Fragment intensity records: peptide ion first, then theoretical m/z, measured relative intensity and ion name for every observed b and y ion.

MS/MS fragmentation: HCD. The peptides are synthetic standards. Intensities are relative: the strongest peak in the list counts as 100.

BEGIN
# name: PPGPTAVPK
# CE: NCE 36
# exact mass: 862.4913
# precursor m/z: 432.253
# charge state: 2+
147.113   26.0% "y1"
195.113   4.0% "b2"
244.166   100.0% "y2"
252.134   11.0% "b3"
306.689   9.0% "y6^2"
343.234   4.0% "y3"
383.727   16.0% "y8^2"
414.271   3.0% "y4"
450.235   5.0% "b5"
515.319   3.0% "y5"
521.272   48.0% "b6"
612.372   8.0% "y6"
620.340   36.0% "b7"
669.393   14.0% "y7"
766.446   10.0% "y8"
END

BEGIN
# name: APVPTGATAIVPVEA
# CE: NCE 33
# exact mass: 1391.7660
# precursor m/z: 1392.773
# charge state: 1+
169.097   10.0% "b2"
268.166   24.0% "b3"
415.219   41.0% "y4"
466.266   20.0% "b5"
514.287   19.0% "y5"
523.287   42.0% "b6"
594.325   82.0% "b7"
695.372   52.0% "b8"
766.409   86.0% "b9"
879.493   100.0% "b10"
978.562   49.0% "b11"
END

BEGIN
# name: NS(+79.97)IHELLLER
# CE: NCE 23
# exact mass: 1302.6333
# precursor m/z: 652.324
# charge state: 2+
175.119   21.0% "y1"
282.049   7.0% "b2"
304.162   11.0% "y2"
417.246   22.0% "y3"
455.261   38.0% "y7^2"
511.803   37.0% "y8^2"
530.330   17.0% "y4"
532.192   13.0% "b4"
643.414   34.0% "y5"
661.234   11.0% "b5"
772.456   47.0% "y6"
774.318   9.0% "b6"
887.402   7.0% "b7"
909.515   100.0% "y7"
1022.599   7.0% "y8"
1129.529   10.0% "b9"
END

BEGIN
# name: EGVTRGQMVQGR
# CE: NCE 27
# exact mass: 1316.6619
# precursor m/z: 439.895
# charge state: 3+
175.119   9.0% "y1"
180.603   3.0% "y3^2"
187.071   5.0% "b2"
230.137   5.0% "y4^2"
232.140   17.0% "y2"
295.658   3.0% "y5^2"
360.199   100.0% "y3"
459.267   63.0% "y4"
466.248   29.0% "y8^2"
516.772   78.0% "y9^2"
543.289   2.0% "b5"
566.306   26.0% "y10^2"
572.282   3.0% "b11^2"
590.308   41.0% "y5"
594.817   27.0% "y11^2"
718.366   1.0% "y6"
728.369   2.0% "b7"
775.388   4.0% "y7"
859.409   3.0% "b8"
END

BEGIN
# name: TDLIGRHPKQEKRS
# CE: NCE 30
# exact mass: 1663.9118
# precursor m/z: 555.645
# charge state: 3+
217.082   30.3% "b2"
330.166   24.2% "b3"
388.225   6.1% "y6^2"
390.246   15.1% "y3"
397.219   9.1% "b7^2"
436.751   93.9% "y7^2"
509.793   12.1% "b9^2"
519.289   9.1% "y4"
611.842   100.0% "y10^2"
638.344   15.1% "b11^2"
647.347   30.3% "y5"
656.373   6.1% "b6"
668.384   78.8% "y11^2"
724.926   63.6% "y12^2"
775.442   9.1% "y6"
782.439   24.2% "y13^2"
793.432   48.5% "b7"
872.495   9.1% "y7"
END

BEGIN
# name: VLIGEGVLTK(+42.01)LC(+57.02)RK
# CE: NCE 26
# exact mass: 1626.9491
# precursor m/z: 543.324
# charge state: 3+
213.160   14.0% "b2"
480.787   1.0% "y7^2"
558.832   6.0% "y9^2"
623.353   5.0% "y10^2"
651.864   48.0% "y11^2"
708.406   100.0% "y12^2"
764.948   15.0% "y13^2"
847.482   2.0% "y6"
960.566   3.0% "y7"
END